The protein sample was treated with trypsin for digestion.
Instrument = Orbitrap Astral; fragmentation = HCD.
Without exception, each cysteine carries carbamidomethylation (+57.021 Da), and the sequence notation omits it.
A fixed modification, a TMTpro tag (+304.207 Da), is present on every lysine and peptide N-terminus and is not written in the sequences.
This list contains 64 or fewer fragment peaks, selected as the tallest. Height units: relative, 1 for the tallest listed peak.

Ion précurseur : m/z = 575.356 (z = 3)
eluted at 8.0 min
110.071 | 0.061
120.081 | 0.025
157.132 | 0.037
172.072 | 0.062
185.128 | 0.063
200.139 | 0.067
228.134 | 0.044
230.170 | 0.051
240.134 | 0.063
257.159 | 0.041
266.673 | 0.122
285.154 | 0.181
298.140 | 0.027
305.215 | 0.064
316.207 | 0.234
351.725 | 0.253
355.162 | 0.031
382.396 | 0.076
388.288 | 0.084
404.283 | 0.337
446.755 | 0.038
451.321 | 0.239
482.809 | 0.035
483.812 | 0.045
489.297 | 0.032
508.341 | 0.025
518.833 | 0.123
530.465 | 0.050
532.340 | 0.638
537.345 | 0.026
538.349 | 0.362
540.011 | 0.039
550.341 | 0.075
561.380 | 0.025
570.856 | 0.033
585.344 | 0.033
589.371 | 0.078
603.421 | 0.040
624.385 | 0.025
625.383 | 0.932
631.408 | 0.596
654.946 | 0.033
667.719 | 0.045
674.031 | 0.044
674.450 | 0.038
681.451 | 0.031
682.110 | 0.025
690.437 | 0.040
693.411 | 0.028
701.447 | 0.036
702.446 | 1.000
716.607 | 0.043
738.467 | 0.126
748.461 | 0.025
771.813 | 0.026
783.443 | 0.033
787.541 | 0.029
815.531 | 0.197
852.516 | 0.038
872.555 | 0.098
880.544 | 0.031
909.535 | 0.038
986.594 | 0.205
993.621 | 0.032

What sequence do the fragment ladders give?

In neutral form, the 3+ precursor at m/z 575.356 has a mass of 1723.046 Da.

The y series goes from the C-terminus, and its starting value is water plus a proton (19.018):
y1 451.321: +432.303 = K(+304.21)
y2 538.349: +87.028 = S
y3 625.383: +87.034 = S
y4 738.467: +113.084 = L/I
y5 852.516: +114.049 = N
y6 909.535: +57.019 = G
Difference between MH+ and the last y ion: 814.52 = a gap (residues unknown)

The b series goes from the N-terminus, and its starting value is a proton (1.007):
b1 404.283: +403.276 = V with the terminal +304.21
b2 532.340: +128.057 = Q
b3 631.408: +99.068 = V
b4 702.446: +71.038 = A
b5 815.531: +113.085 = L/I
b6 872.555: +57.024 = G
b7 986.594: +114.039 = N

The peptide assignment is VQVALGNISSK, for which the calculated mass is 1723.049 Da. Telling L from I takes more than these masses.

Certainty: 99%
Marked peaks: 157.13 -> AL-CO internal | 172.07 -> GN internal | 185.13 -> AL internal | 200.14 -> QV-CO internal | 228.13 -> QV internal | 285.15 -> LGN internal | 305.22 -> tag ion | 404.28 -> b1 | 446.76 -> y6-NH3++ | 451.32 -> y1 | 532.34 -> b2 | 538.35 -> y2 | 603.42 -> a3 | 625.38 -> y3 | 631.41 -> b3 | 674.45 -> a4 | 702.45 -> b4 | 738.47 -> y4 | 787.54 -> a5 | 815.53 -> b5 | 852.52 -> y5 | 872.56 -> b6 | 909.54 -> y6 | 986.59 -> b7